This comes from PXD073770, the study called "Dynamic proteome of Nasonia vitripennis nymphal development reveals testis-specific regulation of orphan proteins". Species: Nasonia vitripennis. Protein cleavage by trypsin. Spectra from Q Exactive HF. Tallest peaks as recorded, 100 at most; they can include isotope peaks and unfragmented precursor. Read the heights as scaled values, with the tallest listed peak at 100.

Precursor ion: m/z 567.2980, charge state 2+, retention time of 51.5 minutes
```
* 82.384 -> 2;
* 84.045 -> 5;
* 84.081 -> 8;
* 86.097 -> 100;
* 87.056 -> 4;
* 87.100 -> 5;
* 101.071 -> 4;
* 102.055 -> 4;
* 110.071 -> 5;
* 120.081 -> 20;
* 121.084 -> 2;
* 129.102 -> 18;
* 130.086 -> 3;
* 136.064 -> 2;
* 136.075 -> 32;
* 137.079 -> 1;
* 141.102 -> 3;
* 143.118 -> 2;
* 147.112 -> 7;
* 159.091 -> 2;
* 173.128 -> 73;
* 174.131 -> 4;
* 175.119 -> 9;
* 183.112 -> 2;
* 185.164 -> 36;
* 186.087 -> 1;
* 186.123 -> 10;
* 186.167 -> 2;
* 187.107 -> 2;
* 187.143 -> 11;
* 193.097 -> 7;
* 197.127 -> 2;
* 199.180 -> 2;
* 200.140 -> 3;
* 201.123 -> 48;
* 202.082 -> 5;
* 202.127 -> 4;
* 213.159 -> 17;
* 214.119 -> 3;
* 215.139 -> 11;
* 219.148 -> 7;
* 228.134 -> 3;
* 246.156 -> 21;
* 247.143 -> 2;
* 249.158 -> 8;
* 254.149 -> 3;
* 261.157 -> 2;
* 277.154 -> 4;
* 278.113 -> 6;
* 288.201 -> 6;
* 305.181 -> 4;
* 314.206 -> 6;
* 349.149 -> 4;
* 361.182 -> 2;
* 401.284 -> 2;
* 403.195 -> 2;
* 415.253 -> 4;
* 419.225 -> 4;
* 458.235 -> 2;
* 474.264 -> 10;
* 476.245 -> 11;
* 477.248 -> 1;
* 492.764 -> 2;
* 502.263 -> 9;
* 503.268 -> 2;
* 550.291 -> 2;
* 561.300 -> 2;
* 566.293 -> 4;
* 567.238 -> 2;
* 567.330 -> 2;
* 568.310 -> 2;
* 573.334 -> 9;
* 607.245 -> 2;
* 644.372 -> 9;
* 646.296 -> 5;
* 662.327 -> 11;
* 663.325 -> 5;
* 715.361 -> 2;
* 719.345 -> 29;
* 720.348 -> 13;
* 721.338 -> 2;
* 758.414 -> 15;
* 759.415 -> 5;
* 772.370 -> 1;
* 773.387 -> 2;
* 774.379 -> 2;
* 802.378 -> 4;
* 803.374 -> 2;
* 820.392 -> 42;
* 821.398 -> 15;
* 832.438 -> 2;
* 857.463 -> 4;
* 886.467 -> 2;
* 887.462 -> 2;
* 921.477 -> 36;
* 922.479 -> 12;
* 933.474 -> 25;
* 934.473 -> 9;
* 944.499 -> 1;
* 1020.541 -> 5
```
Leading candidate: SIITGWGNTGK
Confidence in the match: 90%
Could also be: none
Monoisotopic mass: 1132.5877 Da | Mass error: -5.5 ppm | Matched intensity: 56% | Neutral mass: 1132.581 Da
Assigned peaks:
- immonium K-NH3, 84.08
- immonium L/I, 86.10
- immonium N, 87.06
- immonium L/I iso1, 87.10
- y1-H2O, 129.10
- y1-NH3, 130.09
- y1, 147.11
- immonium W, 159.09
- a2, 173.13
- a2 iso1, 174.13
- b2-H2O, 183.11
- y2-H2O, 186.12
- y2-NH3, 187.11
- internal-IT-CO, 187.14
- internal-IT-H2O, 197.13
- b2, 201.12
- b2 iso1, 202.13
- internal-IT, 215.14
- y3, 305.18
- b3, 314.21
- b4, 415.25
- y4, 419.23
- y5-H2O, 458.24
- y5, 476.25
- y5 iso1, 477.25
- y6, 662.33
- y6 iso1, 663.33
- y7, 719.35
- y7 iso1, 720.35
- y8-H2O, 802.38
- y8, 820.39
- y8 iso1, 821.40
- y9, 933.47
- y9 iso1, 934.47
Probable second peptide in the scan: IVYNAVLDAR (2+), giving y1 175.12, b2 213.16, y2 246.16, y3 361.18, y4 474.26, b5 561.30, y5 573.33, y6 644.37, y7 758.41, y8 921.48, y9 1020.54